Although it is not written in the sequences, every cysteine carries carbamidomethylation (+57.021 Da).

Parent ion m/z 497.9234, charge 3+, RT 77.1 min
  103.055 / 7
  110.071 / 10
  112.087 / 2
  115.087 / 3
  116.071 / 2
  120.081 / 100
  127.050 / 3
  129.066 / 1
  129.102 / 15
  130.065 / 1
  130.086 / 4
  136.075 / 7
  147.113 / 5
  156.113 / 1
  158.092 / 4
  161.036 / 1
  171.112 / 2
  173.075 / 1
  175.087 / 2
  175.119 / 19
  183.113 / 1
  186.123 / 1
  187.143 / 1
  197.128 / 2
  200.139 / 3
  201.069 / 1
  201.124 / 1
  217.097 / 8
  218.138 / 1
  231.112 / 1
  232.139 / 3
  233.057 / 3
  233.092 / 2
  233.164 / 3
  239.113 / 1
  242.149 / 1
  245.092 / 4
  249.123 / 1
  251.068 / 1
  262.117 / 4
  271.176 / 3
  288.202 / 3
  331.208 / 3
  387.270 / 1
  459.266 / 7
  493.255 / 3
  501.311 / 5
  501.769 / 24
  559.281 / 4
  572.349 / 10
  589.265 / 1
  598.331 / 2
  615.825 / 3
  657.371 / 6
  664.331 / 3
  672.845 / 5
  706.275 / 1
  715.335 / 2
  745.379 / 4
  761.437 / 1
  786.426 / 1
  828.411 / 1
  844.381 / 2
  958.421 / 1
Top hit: FNLDTREDNVIR - 99%
PTMs: none; Elemental formula: C63H102N20O22; Calculated monoisotopic mass: 1490.7478 Da; Matched intensity: 58%; Cleavages seen: 9 of 11; From protein: Integrin alpha-6 (ITGA6, P23229); Taxon: Homo sapiens; Observed mass: 1490.748 Da; Order taken from the database: T5-R6, E7-D8
Peak assignments: y1 (175.119), y2 (288.202), y3 (387.270), y4 (501.311), y6 (745.379), y8^2 (501.769), y9^2 (559.281), y10^2 (615.825), y11^2 (672.845), b2 (262.117), y1-17 (158.092), y2-17 (271.176), y5-18 (598.331), y8-17^2 (493.255), y11-17^2 (664.331), b2-17 (245.092), imm R-17 (112.087), imm F (120.081)

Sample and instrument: Sample organism: Homo sapiens. The sample: material: colon mucosa biopsy; clinical group: rheumatoid arthritis, gastrointestinal healthy; method: label-free LC-MS/MS, Q Exactive Plus, positive DDA. Fragmentation was done with HCD.